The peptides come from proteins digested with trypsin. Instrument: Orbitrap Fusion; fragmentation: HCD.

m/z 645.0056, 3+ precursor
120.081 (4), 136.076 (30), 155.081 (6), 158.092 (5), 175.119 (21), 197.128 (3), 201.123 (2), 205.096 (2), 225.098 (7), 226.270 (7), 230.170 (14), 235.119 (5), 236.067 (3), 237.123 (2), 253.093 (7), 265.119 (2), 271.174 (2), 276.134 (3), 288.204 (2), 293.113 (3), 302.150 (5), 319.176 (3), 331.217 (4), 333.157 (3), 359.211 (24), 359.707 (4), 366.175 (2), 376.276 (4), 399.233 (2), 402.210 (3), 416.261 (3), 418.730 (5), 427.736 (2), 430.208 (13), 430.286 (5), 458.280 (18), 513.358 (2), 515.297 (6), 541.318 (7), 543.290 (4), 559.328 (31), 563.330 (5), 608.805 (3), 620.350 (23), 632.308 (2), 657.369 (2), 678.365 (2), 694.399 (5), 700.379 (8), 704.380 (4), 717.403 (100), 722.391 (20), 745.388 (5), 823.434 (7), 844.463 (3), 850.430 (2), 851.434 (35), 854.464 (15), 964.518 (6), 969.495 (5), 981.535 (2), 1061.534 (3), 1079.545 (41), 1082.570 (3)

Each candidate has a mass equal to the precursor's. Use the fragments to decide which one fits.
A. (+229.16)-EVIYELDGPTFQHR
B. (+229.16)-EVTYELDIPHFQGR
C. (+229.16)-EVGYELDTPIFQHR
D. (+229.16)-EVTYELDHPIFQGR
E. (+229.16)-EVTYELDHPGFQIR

Choice E ((+229.16)-EVTYELDHPGFQIR). b and y ion matches: 3 for A, 12 for B, 6 for C, 15 for D and 18 for E.

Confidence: 0.99
Ion assignments: 175.119 = y1; 288.204 = y2; 416.261 = y3; 563.330 = y4; 620.350 = y5; 717.403 = y6; 854.464 = y7; 427.736 = y7^2+; 969.495 = y8; 1082.570 = y9; 359.211 = b1; 458.280 = b2; 559.328 = b3; 722.391 = b4; 851.434 = b5; 964.518 = b6; 1079.545 = b7; 608.805 = b8^2+; 158.092 = y1-NH3; 271.174 = y2-NH3; 399.233 = y3-NH3; 700.379 = y6-NH3; 541.318 = b3-H2O; 704.380 = b4-H2O; 1061.534 = b7-H2O; 331.217 = a1; 430.286 = a2; 694.399 = a4; 823.434 = a5; 155.081 = int(PG); 201.123 = int(VT); 205.096 = int(GF); 225.098 = int(DH-CO); 235.119 = int(HP); 237.123 = int(TY-CO); 253.093 = int(DH); 265.119 = int(TY); 276.134 = int(FQ); 293.113 = int(YE); 302.150 = int(PGF); 333.157 = int(GFQ); 366.175 = int(LDH); 430.208 = int(PGFQ); 543.290 = int(PGFQI); 120.081 = immonium F; 136.076 = immonium Y; 230.170 = whole tag